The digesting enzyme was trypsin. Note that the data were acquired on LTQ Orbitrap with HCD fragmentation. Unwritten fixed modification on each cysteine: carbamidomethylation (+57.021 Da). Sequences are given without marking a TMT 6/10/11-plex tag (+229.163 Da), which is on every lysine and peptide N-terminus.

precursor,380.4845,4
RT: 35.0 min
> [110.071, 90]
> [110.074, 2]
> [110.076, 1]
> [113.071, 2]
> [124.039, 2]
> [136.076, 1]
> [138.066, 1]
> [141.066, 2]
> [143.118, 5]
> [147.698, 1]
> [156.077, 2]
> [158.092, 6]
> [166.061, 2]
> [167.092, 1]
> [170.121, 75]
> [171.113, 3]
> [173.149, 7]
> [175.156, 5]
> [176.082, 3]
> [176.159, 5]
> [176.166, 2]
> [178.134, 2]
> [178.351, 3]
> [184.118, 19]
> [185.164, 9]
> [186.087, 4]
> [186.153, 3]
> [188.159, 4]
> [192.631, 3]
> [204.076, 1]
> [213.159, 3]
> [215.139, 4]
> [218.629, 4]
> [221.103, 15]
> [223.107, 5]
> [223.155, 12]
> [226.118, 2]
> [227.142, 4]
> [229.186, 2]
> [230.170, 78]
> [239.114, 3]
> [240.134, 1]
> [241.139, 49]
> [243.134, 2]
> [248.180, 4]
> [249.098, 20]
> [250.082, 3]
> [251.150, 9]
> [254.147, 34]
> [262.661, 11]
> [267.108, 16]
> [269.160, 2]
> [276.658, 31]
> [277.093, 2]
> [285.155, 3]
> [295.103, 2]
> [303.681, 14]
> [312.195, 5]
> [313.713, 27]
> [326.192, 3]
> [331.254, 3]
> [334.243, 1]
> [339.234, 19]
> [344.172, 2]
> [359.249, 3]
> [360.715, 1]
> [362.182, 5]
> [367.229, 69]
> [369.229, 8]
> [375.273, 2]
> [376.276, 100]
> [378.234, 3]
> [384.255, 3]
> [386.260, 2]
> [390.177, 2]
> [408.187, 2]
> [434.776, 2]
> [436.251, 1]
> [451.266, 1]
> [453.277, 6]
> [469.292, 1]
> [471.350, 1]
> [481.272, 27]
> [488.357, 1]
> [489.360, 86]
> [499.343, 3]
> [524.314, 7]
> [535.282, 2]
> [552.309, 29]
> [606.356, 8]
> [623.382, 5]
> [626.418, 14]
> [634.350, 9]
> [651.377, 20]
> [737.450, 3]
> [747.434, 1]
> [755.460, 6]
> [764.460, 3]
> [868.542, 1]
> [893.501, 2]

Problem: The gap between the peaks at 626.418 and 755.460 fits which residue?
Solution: A difference of 129.042 is observed; it matches glutamate (E), residue mass 129.043.

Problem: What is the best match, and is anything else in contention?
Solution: HNAVIEHLK (99%)

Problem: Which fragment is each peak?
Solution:
m/z 110.071: imm(H)
m/z 143.118: int AV-28
m/z 158.092: int NA-28
m/z 171.113: int AV
m/z 184.118: b1^2
m/z 185.164: int VI-28
m/z 186.087: int NA
m/z 213.159: int VI
m/z 215.139: int IE-28
m/z 223.155: int HL-28
m/z 230.170: cleaved tag
m/z 239.114: int EH-28
m/z 241.139: b2^2
m/z 243.134: int IE
m/z 249.098: int EH-18
m/z 251.150: int HL
m/z 267.108: int EH
m/z 276.658: b3^2
m/z 285.155: int NAV
m/z 313.713: y3^2
m/z 326.192: b4^2
m/z 339.234: a1
m/z 359.249: y1-17
m/z 367.229: b1
m/z 369.229: y4-18^2
m/z 376.276: y1
m/z 378.234: y4^2
m/z 434.776: y5^2
m/z 453.277: a2
m/z 471.350: y2-18
m/z 481.272: b2
m/z 489.360: y2
m/z 524.314: a3
m/z 535.282: b3-17
m/z 552.309: b3
m/z 623.382: a4
m/z 626.418: y3
m/z 634.350: b4-17
m/z 651.377: b4
m/z 737.450: y4-18
m/z 747.434: b5-17
m/z 755.460: y4
m/z 764.460: b5
m/z 868.542: y5
m/z 893.501: b6

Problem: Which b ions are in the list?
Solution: b1, b2, b3, b4, b5 and b6.

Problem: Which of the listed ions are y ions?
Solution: y1, y2, y3, y4 and y5.

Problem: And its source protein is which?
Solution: Nucleosome-remodeling factor subunit BPTF (BPTF, Q12830, Homo sapiens), residues 2670 to 2678; it is shared, with other genes numbering 1.

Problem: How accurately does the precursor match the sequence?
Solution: The calculated m/z is 380.4844, so the error is +0.3 ppm.